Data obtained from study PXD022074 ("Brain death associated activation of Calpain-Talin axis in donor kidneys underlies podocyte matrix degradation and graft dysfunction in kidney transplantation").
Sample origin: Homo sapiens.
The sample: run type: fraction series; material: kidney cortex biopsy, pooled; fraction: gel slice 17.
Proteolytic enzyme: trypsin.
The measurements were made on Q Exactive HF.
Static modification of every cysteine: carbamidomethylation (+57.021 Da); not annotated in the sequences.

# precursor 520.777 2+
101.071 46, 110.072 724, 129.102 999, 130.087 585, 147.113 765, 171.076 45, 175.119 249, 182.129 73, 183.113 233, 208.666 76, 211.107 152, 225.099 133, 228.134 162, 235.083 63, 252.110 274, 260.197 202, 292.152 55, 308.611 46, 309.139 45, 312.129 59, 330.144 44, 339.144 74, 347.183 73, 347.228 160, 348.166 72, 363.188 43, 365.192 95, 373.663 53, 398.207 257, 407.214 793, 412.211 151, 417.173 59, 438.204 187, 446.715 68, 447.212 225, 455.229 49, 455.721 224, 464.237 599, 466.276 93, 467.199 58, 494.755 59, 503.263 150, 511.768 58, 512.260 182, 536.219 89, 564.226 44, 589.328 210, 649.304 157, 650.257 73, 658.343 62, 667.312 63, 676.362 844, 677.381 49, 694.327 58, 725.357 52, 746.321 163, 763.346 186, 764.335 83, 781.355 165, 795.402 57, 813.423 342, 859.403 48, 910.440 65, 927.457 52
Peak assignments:
147.11	y1 +K
260.20	y2 +I
347.23	y3 +S
589.33	y5 +NQ
676.36	y6 +S
813.42	y7 +H
407.21	y7 2+
927.46	y8 +N
464.24	y8 2+
228.13	b2 +IN
365.19	b3 +H
694.33	b6 +SNQ
781.36	b7 +S
129.10	y1-H2O
130.09	y1-NH3
795.40	y7-H2O
398.21	y7-H2O 2+
910.44	y8-NH3
455.23	y8-H2O 2+
455.72	y8-NH3 2+
211.11	b2-NH3
347.18	b3-H2O
348.17	b3-NH3
763.35	b7-H2O
764.34	b7-NH3
511.77	parent-H2O 2+
512.26	parent-NH3 2+
225.10	int. HS
252.11	int. NH
339.14	int. NHS
417.17	int. SNQS
467.20	int. HSNQ
101.07	imm Q
110.07	imm H
Hits:
  INHSNQSIK	0.99
Modified residues: none | Calculated mass: 1039.5411 Da | Intensity explained: 76% | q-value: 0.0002 | Protein match: Armadillo repeat-containing protein 10 (ARMC10, Q8N2F6) | Protein's organism: Homo sapiens | Measured neutral mass: 1039.539 Da | Order taken from the database: N5-Q6